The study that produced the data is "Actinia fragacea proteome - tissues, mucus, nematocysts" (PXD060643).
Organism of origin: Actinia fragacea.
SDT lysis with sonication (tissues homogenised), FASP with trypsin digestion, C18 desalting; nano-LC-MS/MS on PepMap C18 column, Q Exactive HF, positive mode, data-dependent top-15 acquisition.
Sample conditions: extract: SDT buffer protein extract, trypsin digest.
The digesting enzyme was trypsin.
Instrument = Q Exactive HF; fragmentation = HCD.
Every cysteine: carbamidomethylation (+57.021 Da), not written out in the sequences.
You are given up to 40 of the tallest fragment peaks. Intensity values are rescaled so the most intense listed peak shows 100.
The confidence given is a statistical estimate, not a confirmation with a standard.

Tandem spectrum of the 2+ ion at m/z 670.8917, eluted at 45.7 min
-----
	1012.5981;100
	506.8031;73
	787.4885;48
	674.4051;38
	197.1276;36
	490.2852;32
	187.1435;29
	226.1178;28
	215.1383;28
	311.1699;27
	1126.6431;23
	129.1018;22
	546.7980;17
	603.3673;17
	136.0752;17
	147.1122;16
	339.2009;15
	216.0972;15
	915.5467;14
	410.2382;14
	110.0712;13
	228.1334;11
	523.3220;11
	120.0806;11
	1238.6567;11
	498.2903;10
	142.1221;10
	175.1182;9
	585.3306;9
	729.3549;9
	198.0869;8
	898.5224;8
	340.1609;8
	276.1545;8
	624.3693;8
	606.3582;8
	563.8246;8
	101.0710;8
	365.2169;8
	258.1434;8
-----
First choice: ITNPQLAITLEK - confident
Modifications: none
Molecular formula: C60H105N15O19
Intensity explained: 83%
Bond coverage: 9 of 11
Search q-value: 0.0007
Order taken from the database: I1-T2, T9-L10
Fragment matches: Imm-Q at 101.0710, y1-H2O at 129.1018, y1 at 147.1122, a2 at 187.1435, b2-H2O at 197.1276, internal TN-H2O at 198.0869, b2 at 215.1383, internal TN at 216.0972, internal PQ at 226.1178, y2-H2O at 258.1434, y2 at 276.1545, b3-H2O at 311.1699, internal PQL at 339.2009, internal NPQ at 340.1609, internal PQLA at 410.2382, y4 at 490.2852, y9-NH3++ at 498.2903, y9++ at 506.8031, internal PQLAI at 523.3220, y10++ at 563.8246, y5 at 603.3673, internal PQLAIT at 624.3693, y6 at 674.4051, y7 at 787.4885, y8-NH3 at 898.5224, y8 at 915.5467, y9 at 1012.5981, y10 at 1126.6431